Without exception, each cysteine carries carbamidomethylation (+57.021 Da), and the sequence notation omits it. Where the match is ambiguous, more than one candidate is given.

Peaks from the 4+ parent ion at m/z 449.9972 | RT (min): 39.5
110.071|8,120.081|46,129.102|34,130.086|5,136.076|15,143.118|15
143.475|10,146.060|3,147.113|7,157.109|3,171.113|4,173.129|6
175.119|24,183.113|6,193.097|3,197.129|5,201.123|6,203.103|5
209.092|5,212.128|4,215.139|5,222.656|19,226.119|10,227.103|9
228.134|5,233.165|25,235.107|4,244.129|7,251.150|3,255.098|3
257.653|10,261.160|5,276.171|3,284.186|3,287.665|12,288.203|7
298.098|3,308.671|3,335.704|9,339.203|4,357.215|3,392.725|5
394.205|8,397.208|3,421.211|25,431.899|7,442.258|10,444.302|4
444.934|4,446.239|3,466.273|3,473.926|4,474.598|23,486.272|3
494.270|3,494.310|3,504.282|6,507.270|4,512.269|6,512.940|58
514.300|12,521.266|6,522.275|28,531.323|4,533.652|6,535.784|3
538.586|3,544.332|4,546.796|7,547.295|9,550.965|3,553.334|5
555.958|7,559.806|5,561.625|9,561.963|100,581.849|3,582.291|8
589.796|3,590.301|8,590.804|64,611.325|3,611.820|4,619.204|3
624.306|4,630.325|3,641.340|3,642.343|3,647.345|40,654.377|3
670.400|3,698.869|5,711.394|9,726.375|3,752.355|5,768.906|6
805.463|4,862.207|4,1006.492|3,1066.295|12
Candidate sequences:
1. LFDKIHCVNPEIRR [0.99]
Error: +4.5 ppm; Share of listed intensity explained: 58%; Backbone bonds with an ion: 11 of 13; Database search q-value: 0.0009; Protein: Chromosome condensation protein dpy-27 (dpy-27, P48996); Order taken from the database: P10-E11, I12-R13
Identified fragments:
175.119: y1
444.302: y3
222.656: y3++
670.400: y5
335.704: y5++
392.725: y6++
442.258: y7++
522.275: y8++
590.804: y9++
394.205: y9+++
647.345: y10++
431.899: y10+++
711.394: y11++
474.598: y11+++
768.906: y12++
512.940: y12+++
561.963: y13+++
261.160: b2
504.282: b4
507.270: b8++
157.109: y1-H2O
582.291: y9-NH3++
486.272: b4-H2O
244.129: b4-NH3++
233.165: a2
209.092: PE-H2O internal
227.103: PE internal
251.150: IH internal
298.098: HC internal
357.215: DKI internal
494.270: DKIH internal
110.071: immonium H
120.081: immonium F

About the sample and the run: Sample origin: Caenorhabditis elegans. Conditions of this sample: treatment: BS3 cross-linking; dose: 0.5 mM BS3; extract: in-gel trypsin digest of cross-linked bands. Enzymatic digestion was performed using trypsin. Run on Orbitrap Ascend.